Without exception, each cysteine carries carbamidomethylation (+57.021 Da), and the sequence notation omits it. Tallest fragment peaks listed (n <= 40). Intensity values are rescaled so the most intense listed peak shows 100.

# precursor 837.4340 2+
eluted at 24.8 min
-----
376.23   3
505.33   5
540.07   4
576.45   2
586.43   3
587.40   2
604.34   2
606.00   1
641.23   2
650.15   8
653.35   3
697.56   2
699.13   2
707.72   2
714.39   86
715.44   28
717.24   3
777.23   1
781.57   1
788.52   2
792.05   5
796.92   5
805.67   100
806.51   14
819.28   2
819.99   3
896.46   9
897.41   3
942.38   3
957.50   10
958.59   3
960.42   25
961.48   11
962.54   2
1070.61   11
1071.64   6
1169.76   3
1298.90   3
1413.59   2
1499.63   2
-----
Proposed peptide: M[+15.9949]IDEVIKDPSNIQR
Est. probability: 99%
Mods: oxidation on M1 | Formula: C70H120N20O25S | Backbone bonds with an ion: 7 of 13 | From protein: Stress-induced protein sti1, putative (Tb05.26K5.210, Q57ZX0) | Protein's organism: Trypanosoma brucei
Peaks accounted for: 714.39 is y6, 715.44 is y6 isotope, 960.42 is b8, 961.48 is b8 isotope, 1070.61 is y9, 957.50 is y8, 650.15 is y11++, 1071.64 is y9 isotope, 505.33 is b4, 942.38 is b8-H2O, 1169.76 is y10, 376.23 is b3, 1298.90 is y11, 586.43 is b5-H2O, 717.24 is b6, 958.59 is y8 isotope, 604.34 is b5, 1499.63 is b13, 707.72 is y12++

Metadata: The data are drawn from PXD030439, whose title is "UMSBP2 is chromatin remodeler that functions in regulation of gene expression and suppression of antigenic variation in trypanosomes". Source organism: Trypanosoma brucei. The study examines whether the Trypanosoma brucei zinc-finger protein UMSBP2 acts as a chromatin remodeler. Proteins binding UMSBP2 were captured from cell lysate on an affinity column carrying UMSBP2, eluted with high salt, separated by SDS-PAGE, and gel bands were identified by LC-MS/MS. Conditions of this sample: material: cell lysate; treatment: affinity pull-down with TbUMSBP2 bait; extract: high-salt eluate, SDS-PAGE gel band, tryptic digest. Proteins were cut into peptides with trypsin. Instrument: LTQ Orbitrap; fragmentation: CID. Fragments were measured at unit resolution, so match them within 0.5 m/z.